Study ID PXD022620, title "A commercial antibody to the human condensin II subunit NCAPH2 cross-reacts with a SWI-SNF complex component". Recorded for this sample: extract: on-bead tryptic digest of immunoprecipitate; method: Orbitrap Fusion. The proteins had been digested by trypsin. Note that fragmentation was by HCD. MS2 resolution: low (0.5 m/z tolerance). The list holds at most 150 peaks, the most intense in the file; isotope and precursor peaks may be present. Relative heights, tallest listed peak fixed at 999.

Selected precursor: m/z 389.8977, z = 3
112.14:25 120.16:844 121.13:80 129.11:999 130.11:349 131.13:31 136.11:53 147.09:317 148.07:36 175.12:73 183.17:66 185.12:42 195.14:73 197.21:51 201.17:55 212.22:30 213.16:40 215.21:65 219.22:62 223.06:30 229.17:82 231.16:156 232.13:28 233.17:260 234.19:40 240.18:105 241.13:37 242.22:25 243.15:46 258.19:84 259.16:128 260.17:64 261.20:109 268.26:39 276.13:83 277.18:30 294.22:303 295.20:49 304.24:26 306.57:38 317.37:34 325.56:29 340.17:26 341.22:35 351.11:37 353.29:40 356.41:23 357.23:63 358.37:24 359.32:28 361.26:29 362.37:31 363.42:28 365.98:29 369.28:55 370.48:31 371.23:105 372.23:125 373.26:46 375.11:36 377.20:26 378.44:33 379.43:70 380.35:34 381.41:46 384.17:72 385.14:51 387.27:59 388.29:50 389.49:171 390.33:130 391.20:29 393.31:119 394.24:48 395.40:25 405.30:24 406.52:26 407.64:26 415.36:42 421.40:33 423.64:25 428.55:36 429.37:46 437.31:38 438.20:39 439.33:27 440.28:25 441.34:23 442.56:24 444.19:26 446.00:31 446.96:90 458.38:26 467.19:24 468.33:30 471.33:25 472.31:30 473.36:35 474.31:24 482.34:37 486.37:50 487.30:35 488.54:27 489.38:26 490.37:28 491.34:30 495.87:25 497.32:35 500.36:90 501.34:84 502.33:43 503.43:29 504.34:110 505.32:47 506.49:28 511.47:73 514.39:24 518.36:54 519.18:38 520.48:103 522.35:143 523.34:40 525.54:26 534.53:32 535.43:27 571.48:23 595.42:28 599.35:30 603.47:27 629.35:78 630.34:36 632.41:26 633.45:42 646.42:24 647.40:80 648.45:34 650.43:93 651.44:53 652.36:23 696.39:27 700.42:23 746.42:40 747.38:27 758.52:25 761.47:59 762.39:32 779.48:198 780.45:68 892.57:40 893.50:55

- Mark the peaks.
  129.11: y1-18
120.16: imm(F)
147.09: y1
294.22: y2
779.48: y6
522.35: y4
259.16: b2-17 or b6^3
372.23: b3-17
393.31: y3
504.34: y4-18
371.23: b3-18
520.48: y8^2
650.43: y5
446.96: y7^2
500.36: b4-18
258.19: b2-18
276.13: b2
780.45: y6 isotope
518.36: b4
373.26: b3-17 isotope
523.34: y4 isotope
892.57: y7
646.42: b5

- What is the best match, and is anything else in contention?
  - KFLEKEVFK: 99%

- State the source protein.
  Protein polybromo-1 (PBRM1, Q86U86), residues 1011 to 1019.